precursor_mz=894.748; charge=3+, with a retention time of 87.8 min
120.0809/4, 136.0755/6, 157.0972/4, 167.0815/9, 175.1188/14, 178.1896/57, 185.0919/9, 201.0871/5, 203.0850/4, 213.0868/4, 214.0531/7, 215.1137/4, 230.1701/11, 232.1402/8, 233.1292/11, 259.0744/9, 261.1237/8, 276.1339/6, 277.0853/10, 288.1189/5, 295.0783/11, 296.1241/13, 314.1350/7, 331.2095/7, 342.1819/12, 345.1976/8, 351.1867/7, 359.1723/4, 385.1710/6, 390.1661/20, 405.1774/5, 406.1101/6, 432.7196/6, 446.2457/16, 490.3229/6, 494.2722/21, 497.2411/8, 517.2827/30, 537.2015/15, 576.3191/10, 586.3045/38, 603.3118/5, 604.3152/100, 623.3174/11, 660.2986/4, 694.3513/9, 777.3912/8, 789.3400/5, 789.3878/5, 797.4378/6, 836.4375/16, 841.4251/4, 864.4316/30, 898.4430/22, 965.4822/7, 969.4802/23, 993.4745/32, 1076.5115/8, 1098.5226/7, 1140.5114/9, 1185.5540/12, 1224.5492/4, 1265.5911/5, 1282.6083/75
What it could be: {"(tmt)-DTASPYEM(ox)M(ox)LPSEAGFAEYVGR": "confident"}
Modifications: a TMT 6/10/11-plex tag on the N-terminus, oxidation on M8 and oxidation on M9
Molecular formula: C114[13C]4H177N26[15N]O40S2
Calculated monoisotopic mass: 2681.2192 Da
Share of listed intensity explained: 81%
Cleavages seen: 19 of 21
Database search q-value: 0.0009
Source protein: Thiosulfate sulfurtransferase (TST, Q16762)
Measured neutral mass: 2681.222 Da
Peak annotations: imm(F) = 120.0809; imm(Y) = 136.0755; int(VG) = 157.0972; int(SP-18) = 167.0815; y1 = 175.1188; int(SP) = 185.0919; int(EA) = 201.0871; y2-17 = 215.1137; tag ion = 230.1701; y2 = 232.1402; int(PY-28) = 233.1292; int(EM(ox)-18) = 259.0744; int(PY) = 261.1237; int(AGF) = 276.1339; int(EM(ox)) = 277.0853; int(SEA) = 288.1189; int(M(ox)M(ox)) = 295.0783; int(PSE-18) = 296.1241; int(PSE) = 314.1350; y3 = 331.2095; b1 = 345.1976; int(PSEA) = 385.1710; int(PYE) = 390.1661; int(EAGF) = 405.1774; b2 = 446.2457; y4 = 494.2722; b3 = 517.2827; int(PYEM(ox)) = 537.2015; a4 = 576.3191; b4-18 = 586.3045; b4 = 604.3152; y5 = 623.3174; y6 = 694.3513; a6 = 836.4375; y7 = 841.4251; b6 = 864.4316; y8 = 898.4430; a7 = 965.4822; y9 = 969.4802; b7 = 993.4745; b8-64 = 1076.5115; y10 = 1098.5226; b8 = 1140.5114; y11 = 1185.5540; y12-17 = 1265.5911; y12 = 1282.6083

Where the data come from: The biological material was derived from Homo sapiens. Enzyme used for proteolysis: trypsin. Recorded with HCD fragmentation (instrument: Q Exactive).